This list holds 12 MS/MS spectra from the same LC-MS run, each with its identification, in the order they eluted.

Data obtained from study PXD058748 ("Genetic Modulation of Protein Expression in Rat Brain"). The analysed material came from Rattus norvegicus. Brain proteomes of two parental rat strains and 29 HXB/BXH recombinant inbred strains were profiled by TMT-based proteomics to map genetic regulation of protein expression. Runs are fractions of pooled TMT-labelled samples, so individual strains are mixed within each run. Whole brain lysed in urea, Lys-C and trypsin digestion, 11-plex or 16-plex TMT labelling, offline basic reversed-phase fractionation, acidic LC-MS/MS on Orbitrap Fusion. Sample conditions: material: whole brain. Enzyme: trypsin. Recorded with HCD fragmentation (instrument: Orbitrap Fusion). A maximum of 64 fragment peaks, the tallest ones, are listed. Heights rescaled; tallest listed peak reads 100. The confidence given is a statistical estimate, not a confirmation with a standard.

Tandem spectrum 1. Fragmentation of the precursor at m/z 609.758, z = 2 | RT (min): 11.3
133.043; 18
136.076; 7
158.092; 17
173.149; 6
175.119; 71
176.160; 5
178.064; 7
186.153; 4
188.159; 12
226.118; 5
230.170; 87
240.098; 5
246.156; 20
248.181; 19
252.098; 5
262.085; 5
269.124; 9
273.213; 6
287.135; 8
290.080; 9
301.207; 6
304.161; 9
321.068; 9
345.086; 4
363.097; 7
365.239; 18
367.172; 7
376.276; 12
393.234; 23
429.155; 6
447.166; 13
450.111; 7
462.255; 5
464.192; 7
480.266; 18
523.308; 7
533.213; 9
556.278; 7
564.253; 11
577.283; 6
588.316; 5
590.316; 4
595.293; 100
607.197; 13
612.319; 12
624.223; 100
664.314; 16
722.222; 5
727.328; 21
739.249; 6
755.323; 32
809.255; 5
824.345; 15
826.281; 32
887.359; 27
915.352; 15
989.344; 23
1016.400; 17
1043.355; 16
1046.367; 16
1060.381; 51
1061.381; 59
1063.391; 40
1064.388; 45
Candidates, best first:
#1 (tmt)-YSDC(cam)C(cam)ER, probability 0.99
Modifications: a TMT 6/10/11-plex tag on the N-terminus, carbamidomethylation on C4 and carbamidomethylation on C5 | Cleavages seen: 6 of 6 | Precursor neutral mass: 1217.501 Da
Assigned peaks: 595.29 is b3 | 624.22 is y4 | 230.17 is whole tag | 175.12 is y1 | 755.32 is b4 | 826.28 is y6 | 887.36 is a5 | 393.23 is b1 | 727.33 is a4 | 133.04 is immonium C(cam) | 480.27 is b2 | 365.24 is a1 | 158.09 is y1-NH3 | 915.35 is b5 | 447.17 is y3-NH3 | 607.20 is y4-NH3 | 290.08 is internal C(cam)E | 304.16 is y2 | 321.07 is internal C(cam)C(cam) | 287.14 is y2-NH3 | 136.08 is immonium Y | 464.19 is y3 | 450.11 is internal C(cam)C(cam)E | 363.10 is internal SDC(cam) | 739.25 is y5 | 577.28 is b3-H2O | 462.26 is b2-H2O | 262.09 is internal C(cam)E-CO | 722.22 is y5-NH3 | 809.26 is y6-NH3 | 345.09 is internal SDC(cam)-H2O

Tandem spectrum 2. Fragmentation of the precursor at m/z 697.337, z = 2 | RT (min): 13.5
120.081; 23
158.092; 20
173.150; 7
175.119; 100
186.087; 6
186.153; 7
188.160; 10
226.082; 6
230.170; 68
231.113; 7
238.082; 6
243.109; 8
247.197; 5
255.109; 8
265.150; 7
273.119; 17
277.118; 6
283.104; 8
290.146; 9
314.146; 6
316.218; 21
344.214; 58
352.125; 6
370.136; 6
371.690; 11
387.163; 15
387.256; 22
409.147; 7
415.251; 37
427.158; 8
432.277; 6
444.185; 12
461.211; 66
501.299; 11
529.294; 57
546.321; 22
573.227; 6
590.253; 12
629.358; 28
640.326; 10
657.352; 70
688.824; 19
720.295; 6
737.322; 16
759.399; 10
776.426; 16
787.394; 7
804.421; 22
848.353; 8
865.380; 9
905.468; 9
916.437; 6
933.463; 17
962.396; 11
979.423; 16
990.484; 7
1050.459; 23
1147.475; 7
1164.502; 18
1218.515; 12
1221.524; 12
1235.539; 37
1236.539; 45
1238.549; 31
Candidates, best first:
#1 (tmt)-NANQFEGNDR, probability 0.99
Modifications: a TMT 6/10/11-plex tag on the N-terminus | Cleavages seen: 9 of 9 | Precursor neutral mass: 1392.659 Da
Assigned peaks: 175.12 is y1 | 657.35 is b4 | 230.17 is whole tag | 461.21 is y4 | 344.21 is b1 | 529.29 is b3 | 415.25 is b2 | 629.36 is a4 | 120.08 is immonium F | 1050.46 is y9 | 804.42 is b5 | 387.26 is a2 | 316.22 is a1 | 158.09 is y1-NH3 | 688.82 is precursor-NH3++ | 273.12 is y2-NH3 | 933.46 is b6 | 737.32 is y6 | 979.42 is y8 | 776.43 is a5 | 387.16 is y3-NH3 | 444.19 is y4-NH3 | 590.25 is y5 | 962.40 is y8-NH3 | 501.30 is a3 | 640.33 is b4-NH3 | 865.38 is y7 | 905.47 is a6 | 290.15 is y2 | 243.11 is internal NQ | 848.35 is y7-NH3 | 990.48 is b7 | 787.39 is b5-NH3 | 186.09 is internal AN | 314.15 is internal ANQ | 720.30 is y6-NH3 | 277.12 is internal FE | 916.44 is b6-NH3 | 573.23 is y5-NH3

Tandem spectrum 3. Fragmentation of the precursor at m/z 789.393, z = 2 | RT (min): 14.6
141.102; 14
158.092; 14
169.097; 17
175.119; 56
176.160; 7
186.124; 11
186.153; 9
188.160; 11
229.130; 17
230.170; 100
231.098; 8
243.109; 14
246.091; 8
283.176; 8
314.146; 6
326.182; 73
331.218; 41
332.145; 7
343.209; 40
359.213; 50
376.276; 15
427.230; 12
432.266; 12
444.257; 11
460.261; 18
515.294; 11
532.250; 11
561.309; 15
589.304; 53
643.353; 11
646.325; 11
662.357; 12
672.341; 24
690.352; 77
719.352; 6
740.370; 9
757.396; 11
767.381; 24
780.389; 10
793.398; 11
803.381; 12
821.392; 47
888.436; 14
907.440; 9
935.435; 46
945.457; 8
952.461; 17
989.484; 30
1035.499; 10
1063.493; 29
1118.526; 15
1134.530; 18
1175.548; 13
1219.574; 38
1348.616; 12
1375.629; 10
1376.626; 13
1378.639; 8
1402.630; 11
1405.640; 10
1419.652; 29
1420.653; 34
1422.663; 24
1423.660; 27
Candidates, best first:
#1 (tmt)-ETETMNQATPAR, probability 0.99
Modifications: a TMT 6/10/11-plex tag on the N-terminus | Cleavages seen: 10 of 11 | Precursor neutral mass: 1576.771 Da
Assigned peaks: 230.17 is whole tag | 690.35 is b4 | 326.18 is y3-NH3 | 175.12 is y1 | 589.30 is b3 | 359.21 is b1 | 821.39 is b5 | 935.44 is b6 | 331.22 is a1 | 343.21 is y3 | 1219.57 is y11 | 989.48 is y9 | 1063.49 is b7 | 672.34 is b4-H2O | 1134.53 is b8 | 460.26 is b2 | 169.10 is internal PA | 229.13 is y2-NH3 | 561.31 is a3 | 1118.53 is y10 | 243.11 is internal NQ | 888.44 is y8 | 141.10 is internal PA-CO | 158.09 is y1-NH3 | 803.38 is b5-H2O | 432.27 is a2 | 427.23 is y4-NH3 | 662.36 is a4 | 757.40 is y7 | 793.40 is a5 | 643.35 is y6 | 444.26 is y4 | 515.29 is y5 | 1035.50 is a7 | 780.39 is precursor-H2O++ | 907.44 is a6 | 740.37 is y7-NH3 | 246.09 is internal MN | 231.10 is internal TE | 332.15 is internal TET | 314.15 is internal NQA

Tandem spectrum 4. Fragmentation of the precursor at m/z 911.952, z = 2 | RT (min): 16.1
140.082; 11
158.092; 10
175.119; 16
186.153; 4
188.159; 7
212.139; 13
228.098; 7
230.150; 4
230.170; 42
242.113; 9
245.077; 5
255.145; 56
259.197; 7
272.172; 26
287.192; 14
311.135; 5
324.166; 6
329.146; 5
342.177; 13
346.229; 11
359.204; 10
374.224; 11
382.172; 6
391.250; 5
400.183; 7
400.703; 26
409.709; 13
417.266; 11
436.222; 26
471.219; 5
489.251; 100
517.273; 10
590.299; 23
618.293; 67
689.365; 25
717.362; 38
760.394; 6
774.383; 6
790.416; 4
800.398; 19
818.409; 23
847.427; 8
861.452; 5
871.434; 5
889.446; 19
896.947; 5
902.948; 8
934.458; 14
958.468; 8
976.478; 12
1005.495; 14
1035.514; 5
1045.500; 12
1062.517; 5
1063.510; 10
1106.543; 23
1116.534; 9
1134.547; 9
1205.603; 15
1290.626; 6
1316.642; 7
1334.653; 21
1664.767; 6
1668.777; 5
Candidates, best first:
#1 (tmt)-GSDEVTASSAATGTSPR, probability 0.99
Modifications: a TMT 6/10/11-plex tag on the N-terminus | Cleavages seen: 14 of 16 | Precursor neutral mass: 1821.889 Da
Assigned peaks: 489.25 is b3 | 618.29 is b4 | 255.15 is y2-NH3 | 230.17 is whole tag | 717.36 is b5 | 272.17 is y2 | 689.37 is a5 | 818.41 is b6 | 1106.54 is y12 | 590.30 is a4 | 1334.65 is y14 | 800.40 is b6-H2O | 889.45 is b7 | 175.12 is y1 | 287.19 is b1 | 1005.50 is y11 | 934.46 is y10 | 342.18 is y3-NH3 | 976.48 is b8 | 1045.50 is b9-H2O | 346.23 is a2 | 374.22 is b2 | 1063.51 is b9 | 359.20 is y3 | 158.09 is y1-NH3 | 517.27 is y5 | 1134.55 is b10 | 1116.53 is b10-H2O | 902.95 is precursor-H2O++ | 847.43 is y9 | 958.47 is b8-H2O | 259.20 is a1 | 1316.64 is y14-H2O | 760.39 is y8 | 871.43 is b7-H2O | 1035.51 is a9 | 861.45 is a7 | 245.08 is internal DE | 790.42 is a6

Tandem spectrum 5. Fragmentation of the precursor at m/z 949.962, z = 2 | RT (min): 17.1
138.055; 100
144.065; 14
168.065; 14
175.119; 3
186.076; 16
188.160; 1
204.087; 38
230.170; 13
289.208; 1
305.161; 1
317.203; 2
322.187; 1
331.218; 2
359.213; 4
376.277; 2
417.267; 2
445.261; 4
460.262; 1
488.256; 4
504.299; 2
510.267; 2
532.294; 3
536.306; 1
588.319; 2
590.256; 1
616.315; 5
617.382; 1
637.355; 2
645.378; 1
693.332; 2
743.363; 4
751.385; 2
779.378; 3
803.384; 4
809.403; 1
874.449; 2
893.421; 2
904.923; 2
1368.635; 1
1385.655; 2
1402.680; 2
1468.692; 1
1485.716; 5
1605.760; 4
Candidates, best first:
#1 (tmt)-SQSINDSEGDTC(cam)K(tmt), probability 0.90
Modifications: a TMT 6/10/11-plex tag on the N-terminus, carbamidomethylation on C12 and a TMT 6/10/11-plex tag on K13 | Cleavages seen: 9 of 12 | Precursor neutral mass: 1897.909 Da
Assigned peaks: 230.17 is whole tag | 445.26 is b2 | 532.29 is b3 | 637.36 is y3 | 317.20 is b1 | 874.45 is b6 | 376.28 is y1 | 504.30 is a3 | 417.27 is a2 | 617.38 is a4 | 809.40 is y5 | 289.21 is a1 | 536.31 is y2 | 645.38 is b4

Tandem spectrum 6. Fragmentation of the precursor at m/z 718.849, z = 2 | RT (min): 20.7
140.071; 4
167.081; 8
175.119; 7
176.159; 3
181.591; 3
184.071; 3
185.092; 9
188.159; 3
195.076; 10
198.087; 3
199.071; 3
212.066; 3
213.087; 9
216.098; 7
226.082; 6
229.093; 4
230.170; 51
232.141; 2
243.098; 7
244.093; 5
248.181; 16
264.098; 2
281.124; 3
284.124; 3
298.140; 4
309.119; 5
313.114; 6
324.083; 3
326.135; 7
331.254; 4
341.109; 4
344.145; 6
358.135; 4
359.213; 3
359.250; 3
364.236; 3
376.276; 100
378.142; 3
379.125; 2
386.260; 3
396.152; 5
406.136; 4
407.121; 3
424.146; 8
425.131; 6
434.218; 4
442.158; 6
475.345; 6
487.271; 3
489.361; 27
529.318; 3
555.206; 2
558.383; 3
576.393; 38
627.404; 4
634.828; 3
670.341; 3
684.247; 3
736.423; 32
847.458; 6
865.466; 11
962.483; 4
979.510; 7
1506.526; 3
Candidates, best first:
#1 (ac)-AETNNEC(cam)SIK(tmt), probability 0.99
Modifications: acetylation on the N-terminus, carbamidomethylation on C7 and a TMT 6/10/11-plex tag on K10 | Cleavages seen: 8 of 9 | Precursor neutral mass: 1435.683 Da
Assigned peaks: 376.28 is y1 | 230.17 is whole tag | 576.39 is y3 | 736.42 is y4 | 489.36 is y2 | 865.47 is y5 | 326.14 is b3-H2O | 216.10 is internal TN | 979.51 is y6 | 243.10 is b2 | 344.15 is b3 | 847.46 is y5-H2O | 226.08 is internal NE-H2O | 244.09 is internal NE | 358.14 is internal NNE | 962.48 is y6-NH3 | 229.09 is internal NN | 359.25 is y1-NH3 | 198.09 is internal TN-H2O | 684.25 is b6-NH3 | 558.38 is y3-H2O | 555.21 is b5-NH3

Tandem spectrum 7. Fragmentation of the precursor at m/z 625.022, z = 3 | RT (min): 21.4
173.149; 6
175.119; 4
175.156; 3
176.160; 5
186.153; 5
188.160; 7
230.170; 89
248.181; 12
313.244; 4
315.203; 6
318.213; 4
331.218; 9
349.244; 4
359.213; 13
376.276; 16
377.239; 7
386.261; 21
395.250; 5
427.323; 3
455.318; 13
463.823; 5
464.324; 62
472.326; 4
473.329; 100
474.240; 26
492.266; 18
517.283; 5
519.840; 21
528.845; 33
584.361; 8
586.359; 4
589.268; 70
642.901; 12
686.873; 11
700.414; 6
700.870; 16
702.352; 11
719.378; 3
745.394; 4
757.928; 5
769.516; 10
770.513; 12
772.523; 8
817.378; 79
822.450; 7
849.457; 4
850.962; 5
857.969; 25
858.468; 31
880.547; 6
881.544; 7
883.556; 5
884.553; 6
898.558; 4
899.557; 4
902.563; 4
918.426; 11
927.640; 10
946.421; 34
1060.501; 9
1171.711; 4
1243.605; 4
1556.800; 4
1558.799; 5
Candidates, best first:
#1 (tmt)-EDDIDEPK(tmt)PK(tmt), probability 0.99
Modifications: a TMT 6/10/11-plex tag on the N-terminus, a TMT 6/10/11-plex tag on K8 and a TMT 6/10/11-plex tag on K10 | Cleavages seen: 8 of 9 | Precursor neutral mass: 1872.044 Da
Assigned peaks: 473.33 is y2 | 230.17 is whole tag | 817.38 is b5 | 589.27 is b3 | 464.32 is y4++ | 946.42 is b6 | 528.85 is y5++ | 474.24 is b2 | 519.84 is y5-H2O++ | 376.28 is y1 | 700.87 is b8++ | 359.21 is b1 | 455.32 is y2-H2O | 642.90 is y7++ | 918.43 is a6 | 702.35 is b4 | 927.64 is y4 | 331.22 is a1 | 584.36 is internal EPK(tmt) | 700.41 is y8++ | 757.93 is y9++ | 586.36 is y6++ | 1171.71 is y6

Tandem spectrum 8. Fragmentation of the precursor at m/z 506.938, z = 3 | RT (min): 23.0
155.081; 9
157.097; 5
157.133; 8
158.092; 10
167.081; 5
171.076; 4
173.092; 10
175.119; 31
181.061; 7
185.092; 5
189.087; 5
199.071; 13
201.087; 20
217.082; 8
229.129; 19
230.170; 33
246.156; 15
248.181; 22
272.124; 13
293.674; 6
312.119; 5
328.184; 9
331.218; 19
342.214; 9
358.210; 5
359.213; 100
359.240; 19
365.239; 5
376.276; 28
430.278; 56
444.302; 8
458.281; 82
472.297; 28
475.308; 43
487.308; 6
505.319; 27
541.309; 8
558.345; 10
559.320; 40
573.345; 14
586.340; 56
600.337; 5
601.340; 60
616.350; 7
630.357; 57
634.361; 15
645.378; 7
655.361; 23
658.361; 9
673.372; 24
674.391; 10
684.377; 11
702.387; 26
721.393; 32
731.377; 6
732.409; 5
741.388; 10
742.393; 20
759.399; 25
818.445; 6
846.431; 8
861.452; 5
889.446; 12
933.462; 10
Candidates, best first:
#1 (tmt)-EVQSSEAEALAR, probability 0.99
Modifications: a TMT 6/10/11-plex tag on the N-terminus | Cleavages seen: 11 of 11 | Precursor neutral mass: 1517.792 Da
Assigned peaks: 359.21 is b1 | 458.28 is b2 | 630.36 is y6 | 430.28 is y4 | 586.34 is b3 | 559.32 is y5 | 230.17 is whole tag | 175.12 is y1 | 759.40 is y7 | 673.37 is b4 | 655.36 is b4-H2O | 201.09 is internal EA | 742.39 is b5-H2O | 359.24 is y3 | 331.22 is a1 | 229.13 is y2-NH3 | 246.16 is y2 | 199.07 is internal SE-H2O | 272.12 is internal AEA | 889.45 is b6 | 558.35 is a3 | 158.09 is y1-NH3 | 933.46 is y9 | 741.39 is y7-H2O | 173.09 is internal EA-CO | 342.21 is y3-NH3 | 217.08 is internal SE | 541.31 is y5-H2O | 846.43 is y8 | 645.38 is a4 | 189.09 is internal SE-CO | 861.45 is a6

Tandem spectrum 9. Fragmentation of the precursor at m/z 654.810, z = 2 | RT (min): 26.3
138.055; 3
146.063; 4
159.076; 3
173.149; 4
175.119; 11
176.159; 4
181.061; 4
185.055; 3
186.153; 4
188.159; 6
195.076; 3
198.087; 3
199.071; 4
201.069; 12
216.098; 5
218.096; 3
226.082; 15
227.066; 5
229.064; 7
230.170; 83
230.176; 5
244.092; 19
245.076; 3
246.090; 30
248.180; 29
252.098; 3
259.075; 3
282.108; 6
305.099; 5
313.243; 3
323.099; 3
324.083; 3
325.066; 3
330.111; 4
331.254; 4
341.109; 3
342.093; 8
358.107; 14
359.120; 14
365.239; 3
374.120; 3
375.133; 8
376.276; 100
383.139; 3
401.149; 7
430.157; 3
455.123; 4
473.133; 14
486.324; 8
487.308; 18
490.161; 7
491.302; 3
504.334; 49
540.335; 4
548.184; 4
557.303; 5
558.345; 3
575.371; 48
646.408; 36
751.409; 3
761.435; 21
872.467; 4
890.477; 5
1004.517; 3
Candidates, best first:
#1 (ac)-MMNEDAAQK(tmt), probability 0.99
Modifications: acetylation on the N-terminus and a TMT 6/10/11-plex tag on K9 | Cleavages seen: 7 of 8 | Precursor neutral mass: 1307.605 Da
Assigned peaks: 376.28 is y1 | 230.17 is whole tag | 504.33 is y2 | 575.37 is y3 | 646.41 is y4 | 246.09 is internal MN | 761.44 is y5 | 244.09 is internal NE | 487.31 is y2-NH3 | 226.08 is internal NE-H2O | 359.12 is internal NED | 486.32 is y2-H2O | 375.13 is internal MNE | 490.16 is internal MNED | 890.48 is y6 | 216.10 is internal NE-CO | 305.10 is b2 | 227.07 is internal ED-H2O | 548.18 is b4 | 146.06 is a1 | 872.47 is y6-H2O | 341.11 is internal NED-H2O | 1004.52 is y7 | 558.35 is y3-NH3 | 245.08 is internal ED | 218.10 is internal MN-CO | 430.16 is internal NEDA

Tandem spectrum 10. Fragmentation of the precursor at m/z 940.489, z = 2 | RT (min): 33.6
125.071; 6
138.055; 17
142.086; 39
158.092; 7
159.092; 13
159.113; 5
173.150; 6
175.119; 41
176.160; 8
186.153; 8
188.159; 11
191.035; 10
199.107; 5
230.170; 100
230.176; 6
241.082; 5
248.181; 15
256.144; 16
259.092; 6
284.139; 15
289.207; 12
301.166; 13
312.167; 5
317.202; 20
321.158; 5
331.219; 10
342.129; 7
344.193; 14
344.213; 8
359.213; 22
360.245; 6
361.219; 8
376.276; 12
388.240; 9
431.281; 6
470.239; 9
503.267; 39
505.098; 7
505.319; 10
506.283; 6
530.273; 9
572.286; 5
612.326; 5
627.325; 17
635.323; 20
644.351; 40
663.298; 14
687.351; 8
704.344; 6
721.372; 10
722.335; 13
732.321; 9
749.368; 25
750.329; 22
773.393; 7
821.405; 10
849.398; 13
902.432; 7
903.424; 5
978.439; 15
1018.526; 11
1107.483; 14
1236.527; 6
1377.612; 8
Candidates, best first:
#1 (tmt)-EFENLPGETEEK(tmt), probability 0.90
Modifications: a TMT 6/10/11-plex tag on the N-terminus and a TMT 6/10/11-plex tag on K12 | Cleavages seen: 7 of 11 | Precursor neutral mass: 1878.963 Da
Assigned peaks: 230.17 is whole tag | 749.37 is b4 | 359.21 is b1 | 635.32 is b3 | 376.28 is y1 | 1018.53 is y7 | 505.32 is y2 | 331.22 is a1 | 721.37 is a4 | 506.28 is b2

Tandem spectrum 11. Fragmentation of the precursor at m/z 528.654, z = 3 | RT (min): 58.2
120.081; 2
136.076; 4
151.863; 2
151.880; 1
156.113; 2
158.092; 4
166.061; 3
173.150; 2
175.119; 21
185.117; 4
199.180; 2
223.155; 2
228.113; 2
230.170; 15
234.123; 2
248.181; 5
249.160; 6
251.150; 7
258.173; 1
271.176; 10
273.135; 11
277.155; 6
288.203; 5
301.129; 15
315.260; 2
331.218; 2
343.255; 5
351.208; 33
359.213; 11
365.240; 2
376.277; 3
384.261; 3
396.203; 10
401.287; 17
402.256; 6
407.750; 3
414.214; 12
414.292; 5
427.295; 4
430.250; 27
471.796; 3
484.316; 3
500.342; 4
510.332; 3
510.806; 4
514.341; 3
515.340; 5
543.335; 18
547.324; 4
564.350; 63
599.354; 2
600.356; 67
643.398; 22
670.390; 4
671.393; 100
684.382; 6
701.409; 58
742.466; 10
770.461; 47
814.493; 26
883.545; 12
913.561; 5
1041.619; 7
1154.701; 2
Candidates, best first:
#1 (tmt)-EAIGAVIHYLLR, probability 0.99
Modifications: a TMT 6/10/11-plex tag on the N-terminus | Cleavages seen: 11 of 11 | Precursor neutral mass: 1582.940 Da
Assigned peaks: 671.39 is b5 | 600.36 is b4 | 564.35 is y4 | 701.41 is y5 | 770.46 is b6 | 351.21 is y5++ | 430.25 is b2 | 814.49 is y6 | 643.40 is a5 | 175.12 is y1 | 543.34 is b3 | 401.29 is y3 | 301.13 is internal HY | 230.17 is whole tag | 883.55 is b7 | 414.21 is internal IHY | 359.21 is b1 | 273.14 is internal HY-CO | 742.47 is a6 | 271.18 is y2-NH3 | 1041.62 is y9 | 251.15 is internal IH | 277.16 is internal YL | 684.38 is y5-NH3 | 402.26 is a2 | 249.16 is internal YL-CO | 288.20 is y2 | 515.34 is a3 | 913.56 is y7 | 547.32 is y4-NH3 | 158.09 is y1-NH3 | 510.81 is b8++ | 136.08 is immonium Y | 384.26 is y3-NH3 | 407.75 is y6++ | 331.22 is a1 | 223.16 is internal IH-CO | 1154.70 is y10

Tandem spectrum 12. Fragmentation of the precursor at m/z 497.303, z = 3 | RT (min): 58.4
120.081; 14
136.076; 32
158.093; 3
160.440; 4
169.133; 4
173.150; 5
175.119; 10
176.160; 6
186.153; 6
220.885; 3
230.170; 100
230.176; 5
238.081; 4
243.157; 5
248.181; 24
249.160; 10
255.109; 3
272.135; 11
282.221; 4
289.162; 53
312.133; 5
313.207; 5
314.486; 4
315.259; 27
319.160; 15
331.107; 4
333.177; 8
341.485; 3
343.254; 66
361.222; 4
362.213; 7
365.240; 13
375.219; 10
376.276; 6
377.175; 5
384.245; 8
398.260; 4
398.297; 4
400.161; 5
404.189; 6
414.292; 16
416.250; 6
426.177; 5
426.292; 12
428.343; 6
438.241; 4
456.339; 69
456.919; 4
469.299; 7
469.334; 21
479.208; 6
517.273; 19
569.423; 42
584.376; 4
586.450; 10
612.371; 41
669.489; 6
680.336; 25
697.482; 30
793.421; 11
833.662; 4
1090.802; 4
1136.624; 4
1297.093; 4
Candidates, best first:
#1 (tmt)-LLLQLYLDNR, probability 0.99
Modifications: a TMT 6/10/11-plex tag on the N-terminus | Cleavages seen: 9 of 9 | Precursor neutral mass: 1488.887 Da
Assigned peaks: 230.17 is whole tag | 456.34 is b2 | 343.25 is b1 | 289.16 is y2 | 569.42 is b3 | 136.08 is immonium Y | 697.48 is b4 | 315.26 is a1 | 680.34 is y5 | 517.27 is y4 | 793.42 is y6 | 272.14 is y2-NH3 | 175.12 is y1 | 428.34 is a2 | 404.19 is y3 | 669.49 is a4 | 158.09 is y1-NH3